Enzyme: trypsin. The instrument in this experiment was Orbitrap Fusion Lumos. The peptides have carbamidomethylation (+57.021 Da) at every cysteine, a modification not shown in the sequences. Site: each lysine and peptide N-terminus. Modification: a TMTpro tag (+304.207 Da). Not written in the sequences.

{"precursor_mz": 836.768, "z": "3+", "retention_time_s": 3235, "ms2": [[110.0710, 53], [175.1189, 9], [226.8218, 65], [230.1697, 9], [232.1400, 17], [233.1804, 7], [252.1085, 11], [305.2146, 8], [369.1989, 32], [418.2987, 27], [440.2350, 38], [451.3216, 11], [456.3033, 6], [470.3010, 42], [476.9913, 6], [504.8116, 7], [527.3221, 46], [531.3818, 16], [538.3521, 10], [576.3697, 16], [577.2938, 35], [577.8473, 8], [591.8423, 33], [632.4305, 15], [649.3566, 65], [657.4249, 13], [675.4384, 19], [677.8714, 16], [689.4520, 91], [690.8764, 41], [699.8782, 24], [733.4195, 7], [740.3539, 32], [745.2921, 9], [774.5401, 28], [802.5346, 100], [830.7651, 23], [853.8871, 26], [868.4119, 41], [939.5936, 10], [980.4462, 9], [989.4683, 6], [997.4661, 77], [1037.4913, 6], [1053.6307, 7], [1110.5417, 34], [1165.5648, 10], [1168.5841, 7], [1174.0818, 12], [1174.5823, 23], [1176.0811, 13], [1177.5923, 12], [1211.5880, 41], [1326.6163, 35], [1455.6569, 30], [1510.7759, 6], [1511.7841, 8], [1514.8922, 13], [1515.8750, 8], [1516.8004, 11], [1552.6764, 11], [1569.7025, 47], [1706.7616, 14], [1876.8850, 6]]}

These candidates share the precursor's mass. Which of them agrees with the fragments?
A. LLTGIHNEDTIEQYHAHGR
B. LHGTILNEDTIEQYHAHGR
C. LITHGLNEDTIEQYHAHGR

A

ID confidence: near certain, 99%
Ion assignments: y1 175.12, y2 232.14, y3 369.20, y4 440.24, y5 577.29, y6 740.35, y7 868.41, y8 997.47, y9 1110.54, y10 1211.59, y11 1326.62, y12 1455.66, y13 1569.70, y14 1706.76, y14++ 853.89, y17++ 989.47, b1 418.30, b2 531.38, b3 632.43, b4 689.45, b5 802.53, b6 939.59, b6++ 470.30, b7 1053.63, b7++ 527.32, b8++ 591.84, b9++ 649.36, b10++ 699.88, y13-NH3 1552.68, y18-NH3++ 1037.49, b10-H2O++ 690.88, a5 774.54, precursor-H2O+++ 830.77, int(HN) 252.11, immonium H 110.07, cleaved tag 305.21